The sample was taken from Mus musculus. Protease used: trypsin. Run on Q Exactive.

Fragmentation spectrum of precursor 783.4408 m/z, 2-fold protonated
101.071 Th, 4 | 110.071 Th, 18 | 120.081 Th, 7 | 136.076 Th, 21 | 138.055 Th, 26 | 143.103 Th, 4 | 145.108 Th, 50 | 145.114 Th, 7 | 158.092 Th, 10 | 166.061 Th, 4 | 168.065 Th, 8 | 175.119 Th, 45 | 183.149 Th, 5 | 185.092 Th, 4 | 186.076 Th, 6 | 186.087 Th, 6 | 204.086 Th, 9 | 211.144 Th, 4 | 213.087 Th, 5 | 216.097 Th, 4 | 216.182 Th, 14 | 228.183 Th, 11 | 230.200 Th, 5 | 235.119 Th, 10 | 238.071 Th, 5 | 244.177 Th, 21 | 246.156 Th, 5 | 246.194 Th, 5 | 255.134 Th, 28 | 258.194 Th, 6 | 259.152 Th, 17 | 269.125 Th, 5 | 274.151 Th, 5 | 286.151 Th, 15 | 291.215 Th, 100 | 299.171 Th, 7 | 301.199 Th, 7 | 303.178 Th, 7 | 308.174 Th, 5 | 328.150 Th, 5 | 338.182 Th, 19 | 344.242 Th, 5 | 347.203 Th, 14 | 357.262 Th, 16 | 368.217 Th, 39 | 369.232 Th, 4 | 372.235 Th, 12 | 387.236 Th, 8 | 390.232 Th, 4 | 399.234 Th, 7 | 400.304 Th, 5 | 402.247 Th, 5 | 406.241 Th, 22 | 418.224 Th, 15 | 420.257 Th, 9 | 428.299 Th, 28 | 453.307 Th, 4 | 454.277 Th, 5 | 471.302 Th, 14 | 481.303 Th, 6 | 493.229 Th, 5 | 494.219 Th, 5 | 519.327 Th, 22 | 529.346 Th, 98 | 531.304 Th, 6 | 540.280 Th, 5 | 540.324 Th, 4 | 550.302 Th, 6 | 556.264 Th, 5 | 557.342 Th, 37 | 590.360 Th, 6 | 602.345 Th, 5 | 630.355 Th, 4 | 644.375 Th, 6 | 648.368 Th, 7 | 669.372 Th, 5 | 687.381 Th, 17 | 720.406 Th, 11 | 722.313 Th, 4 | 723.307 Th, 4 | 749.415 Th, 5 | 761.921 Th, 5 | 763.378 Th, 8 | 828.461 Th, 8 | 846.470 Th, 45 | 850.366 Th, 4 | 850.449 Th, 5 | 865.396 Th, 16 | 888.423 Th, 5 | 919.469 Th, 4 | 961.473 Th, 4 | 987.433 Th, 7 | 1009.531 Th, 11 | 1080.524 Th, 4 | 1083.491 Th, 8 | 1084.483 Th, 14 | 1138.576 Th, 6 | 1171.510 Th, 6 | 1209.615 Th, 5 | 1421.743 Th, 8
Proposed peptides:
1. (+144.10)-VLAEYPTELDK(+144.10) | 90%
Calculated monoisotopic mass: 1564.8592 Da | Precursor error: +5.0 ppm | Share of listed intensity explained: 45% | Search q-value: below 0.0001 | Taxon: Mus musculus | Order taken from the database: none
Identified fragments:
136.076 → imm(Y)
145.108 → cleaved tag
216.182 → a1
244.177 → b1
291.215 → y1
328.150 → int(PTE)
357.262 → b2
400.304 → a3
406.241 → y2
428.299 → b3
519.327 → y3
529.346 → a4
556.264 → int(PTELD)
557.342 → b4
630.355 → y4-H2O
648.368 → y4
720.406 → b5
749.415 → y5
828.461 → y6-H2O
846.470 → y6
1009.531 → y7
1138.576 → y8
1209.615 → y9